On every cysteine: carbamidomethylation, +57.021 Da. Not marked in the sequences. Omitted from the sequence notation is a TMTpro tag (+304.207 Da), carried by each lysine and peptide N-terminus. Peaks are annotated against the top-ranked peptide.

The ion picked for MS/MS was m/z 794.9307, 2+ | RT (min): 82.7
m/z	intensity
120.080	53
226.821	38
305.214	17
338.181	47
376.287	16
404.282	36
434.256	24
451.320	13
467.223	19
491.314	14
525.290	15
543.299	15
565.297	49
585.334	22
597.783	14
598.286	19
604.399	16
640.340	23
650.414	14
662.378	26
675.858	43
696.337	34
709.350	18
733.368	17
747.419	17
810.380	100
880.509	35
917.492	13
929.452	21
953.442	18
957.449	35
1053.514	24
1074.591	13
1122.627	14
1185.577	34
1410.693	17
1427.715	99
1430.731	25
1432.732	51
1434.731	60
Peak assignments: 338.181 y2 +YR | 467.223 y3 +E | 709.350 y5 +IE | 1185.577 y9 | 404.282 b1 +V | 491.314 b2 +S | 604.399 b3 +L | 880.509 b5 +FE | 1122.627 b7 +IE | 376.287 a1 | 120.080 imm. F | 305.214 intact tag
Best match: VSLFEIEEYR (prob. 0.99)
Modified residues: only the fixed ones
Theoretical neutral mass: 1587.8469 Da
Precursor mass error: -0.0 ppm
Bond coverage: 6 of 9
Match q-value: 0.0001
From protein: Uncharacterized protein (Bd2680, Q6MJT8)
Position in protein: 652-661
Neutral mass: 1587.847 Da
Another precursor seems to contribute: EMMNFLPSNNLDDAPVLPTNDRPDR, charge 4, m/z 794.64; its peaks: 543.299 y4 | 565.297 b2 | 696.337 b3 | 810.380 b4 | 957.449 b5

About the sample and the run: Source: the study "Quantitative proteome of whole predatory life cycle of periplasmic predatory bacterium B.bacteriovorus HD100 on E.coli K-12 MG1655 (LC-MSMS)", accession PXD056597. Organism: Bdellovibrio bacteriovorus HD100. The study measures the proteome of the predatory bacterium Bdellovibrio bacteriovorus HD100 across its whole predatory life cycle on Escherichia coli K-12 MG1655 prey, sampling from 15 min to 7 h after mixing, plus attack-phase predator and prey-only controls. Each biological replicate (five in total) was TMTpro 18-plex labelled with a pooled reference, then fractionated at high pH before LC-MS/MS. Digestion of the proteins employed trypsin. For these measurements the instrument was Orbitrap Fusion Lumos.